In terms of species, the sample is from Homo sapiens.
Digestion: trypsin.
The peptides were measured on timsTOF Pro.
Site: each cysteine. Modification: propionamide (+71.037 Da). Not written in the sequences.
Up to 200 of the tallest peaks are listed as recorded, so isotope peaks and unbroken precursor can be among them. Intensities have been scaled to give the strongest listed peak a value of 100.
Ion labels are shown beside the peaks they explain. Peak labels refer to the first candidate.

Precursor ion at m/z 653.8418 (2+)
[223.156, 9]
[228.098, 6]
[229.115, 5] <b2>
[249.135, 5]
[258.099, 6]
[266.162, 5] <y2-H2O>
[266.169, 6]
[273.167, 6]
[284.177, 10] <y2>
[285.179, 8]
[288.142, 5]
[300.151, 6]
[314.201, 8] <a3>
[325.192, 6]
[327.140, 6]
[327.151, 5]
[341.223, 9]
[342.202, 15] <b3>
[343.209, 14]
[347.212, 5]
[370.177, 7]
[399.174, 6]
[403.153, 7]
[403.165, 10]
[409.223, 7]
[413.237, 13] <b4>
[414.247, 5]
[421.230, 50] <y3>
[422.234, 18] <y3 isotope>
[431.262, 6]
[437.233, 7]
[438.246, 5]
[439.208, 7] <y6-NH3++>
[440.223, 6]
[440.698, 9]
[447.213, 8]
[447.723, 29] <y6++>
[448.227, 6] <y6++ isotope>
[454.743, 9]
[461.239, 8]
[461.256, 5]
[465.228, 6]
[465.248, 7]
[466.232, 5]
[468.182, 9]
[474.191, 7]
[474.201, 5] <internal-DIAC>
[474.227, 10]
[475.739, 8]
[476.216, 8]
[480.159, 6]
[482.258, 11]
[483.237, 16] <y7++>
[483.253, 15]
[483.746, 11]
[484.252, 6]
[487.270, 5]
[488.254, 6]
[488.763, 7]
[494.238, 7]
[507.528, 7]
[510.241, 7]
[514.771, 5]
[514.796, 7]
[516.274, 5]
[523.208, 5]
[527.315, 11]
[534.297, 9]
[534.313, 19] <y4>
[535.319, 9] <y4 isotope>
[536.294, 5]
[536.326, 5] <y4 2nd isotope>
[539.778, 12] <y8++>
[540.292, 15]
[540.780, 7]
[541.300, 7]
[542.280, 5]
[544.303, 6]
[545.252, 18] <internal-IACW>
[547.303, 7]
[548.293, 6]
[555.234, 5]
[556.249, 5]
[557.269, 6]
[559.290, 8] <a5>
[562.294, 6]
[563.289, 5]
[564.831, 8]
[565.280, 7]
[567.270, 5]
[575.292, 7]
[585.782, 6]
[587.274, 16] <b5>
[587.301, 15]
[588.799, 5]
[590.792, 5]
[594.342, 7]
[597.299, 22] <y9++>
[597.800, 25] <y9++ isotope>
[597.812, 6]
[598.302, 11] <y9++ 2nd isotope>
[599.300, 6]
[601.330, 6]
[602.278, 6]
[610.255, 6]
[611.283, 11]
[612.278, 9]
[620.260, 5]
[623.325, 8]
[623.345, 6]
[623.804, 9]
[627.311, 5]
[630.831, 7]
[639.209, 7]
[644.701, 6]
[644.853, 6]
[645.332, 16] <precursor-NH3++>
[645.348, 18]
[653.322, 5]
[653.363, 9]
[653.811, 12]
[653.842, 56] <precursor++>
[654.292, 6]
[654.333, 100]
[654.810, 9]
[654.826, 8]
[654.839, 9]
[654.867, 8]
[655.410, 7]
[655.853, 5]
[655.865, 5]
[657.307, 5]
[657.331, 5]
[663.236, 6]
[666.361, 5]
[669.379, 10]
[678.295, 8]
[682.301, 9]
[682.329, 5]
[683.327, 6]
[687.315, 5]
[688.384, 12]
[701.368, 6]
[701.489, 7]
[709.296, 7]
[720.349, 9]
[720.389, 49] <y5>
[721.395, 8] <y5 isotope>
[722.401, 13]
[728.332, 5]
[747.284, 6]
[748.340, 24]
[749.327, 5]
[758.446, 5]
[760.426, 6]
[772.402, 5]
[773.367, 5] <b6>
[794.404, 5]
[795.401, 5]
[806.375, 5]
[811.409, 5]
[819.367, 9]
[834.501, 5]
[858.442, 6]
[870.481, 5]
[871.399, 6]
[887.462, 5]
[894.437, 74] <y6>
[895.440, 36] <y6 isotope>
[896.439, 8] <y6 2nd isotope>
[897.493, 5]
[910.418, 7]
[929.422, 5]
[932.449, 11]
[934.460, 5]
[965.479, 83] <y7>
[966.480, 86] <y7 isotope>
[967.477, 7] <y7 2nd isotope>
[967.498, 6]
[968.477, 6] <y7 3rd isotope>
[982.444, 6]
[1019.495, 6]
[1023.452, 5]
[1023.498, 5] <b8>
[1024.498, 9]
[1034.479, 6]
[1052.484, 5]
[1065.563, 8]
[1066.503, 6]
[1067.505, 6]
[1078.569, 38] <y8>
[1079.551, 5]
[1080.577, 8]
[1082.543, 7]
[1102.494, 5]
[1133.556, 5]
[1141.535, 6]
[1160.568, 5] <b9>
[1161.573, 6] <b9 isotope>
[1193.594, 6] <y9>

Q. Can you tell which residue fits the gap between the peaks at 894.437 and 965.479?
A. The residue matching the gap of 71.042 is alanine (A), residue mass 71.037.

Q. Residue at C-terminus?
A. K (lysine).

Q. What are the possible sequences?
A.
1. LDIACWIHHK (very strong, 99%)

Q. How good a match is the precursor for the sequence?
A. The calculated m/z comes out at 653.8399, for an error of +2.9 ppm.

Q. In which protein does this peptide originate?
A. Cathepsin D (CTSD, P07339), residues 113 to 122.